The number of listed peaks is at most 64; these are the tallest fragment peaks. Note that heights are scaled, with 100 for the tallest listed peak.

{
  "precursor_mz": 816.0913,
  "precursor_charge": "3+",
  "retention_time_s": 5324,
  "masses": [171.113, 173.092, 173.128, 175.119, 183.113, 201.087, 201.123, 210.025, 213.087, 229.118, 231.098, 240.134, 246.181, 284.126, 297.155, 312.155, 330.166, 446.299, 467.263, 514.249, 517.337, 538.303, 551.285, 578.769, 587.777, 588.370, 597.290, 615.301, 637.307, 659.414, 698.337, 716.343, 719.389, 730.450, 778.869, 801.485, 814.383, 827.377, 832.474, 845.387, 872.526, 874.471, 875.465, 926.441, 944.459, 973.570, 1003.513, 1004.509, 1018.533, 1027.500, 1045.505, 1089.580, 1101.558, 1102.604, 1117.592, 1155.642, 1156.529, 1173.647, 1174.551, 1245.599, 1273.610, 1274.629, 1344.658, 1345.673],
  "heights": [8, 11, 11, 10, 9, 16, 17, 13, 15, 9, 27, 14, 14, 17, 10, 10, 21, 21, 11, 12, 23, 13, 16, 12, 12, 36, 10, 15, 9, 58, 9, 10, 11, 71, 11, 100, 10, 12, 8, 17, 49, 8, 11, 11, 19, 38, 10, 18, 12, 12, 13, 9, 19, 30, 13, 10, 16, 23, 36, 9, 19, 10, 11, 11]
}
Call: EKEEVTEVTEVAETAAAAAATVVK
Estimated probability: 0.99
Monoisotopic mass: 2445.2486 Da | Mass error: +1.4 ppm | Matched intensity: 79% | Protein: White-brown-complex ABC transporter family (Partial) (Esi_0030_0093, D8LKI7) | Protein's organism: Ectocarpus siliculosus | Neutral mass: 2445.252 Da
Ion assignments:
y2	246.181
y3 2+	173.128
y4	446.299
y5	517.337
y6	588.370
y7	659.414
y8	730.450
y9	801.485
y10	872.526
y11	973.570
y12	1102.604
y13	1173.647
b5	615.301
b6	716.343
b7	845.387
b8	944.459
b9	1045.505
b10	1174.551
b10 2+	587.777
b11	1273.610
b11 2+	637.307
b12	1344.658
y13-H2O	1155.642
b2-H2O	240.134
b5-H2O	597.290
b6-H2O	698.337
b7-H2O	827.377
b8-H2O	926.441
b9-H2O	1027.500
b9-H2O 2+	514.249
b10-H2O	1156.529
b10-H2O 2+	578.769
b14-H2O 2+	778.869
b15-H2O 2+	814.383
int. VA	171.113
int. TA	173.092
int. VT-H2O	183.113
int. AE	201.087
int. VT	201.123
int. TE-H2O	213.087
int. EV	229.118
int. TE	231.098
int. EVT-H2O	312.155
int. EVT	330.166

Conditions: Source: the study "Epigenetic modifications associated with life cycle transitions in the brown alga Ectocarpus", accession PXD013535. Biological source: Ectocarpus siliculosus. Experimental condition: strain: Ec32; material: histones from isolated nuclei; extract: acid-extracted histones, SDS-PAGE gel band, protease digest. The protease here was trypsin. Fragment spectra were generated by HCD and measured on Q Exactive HF-X.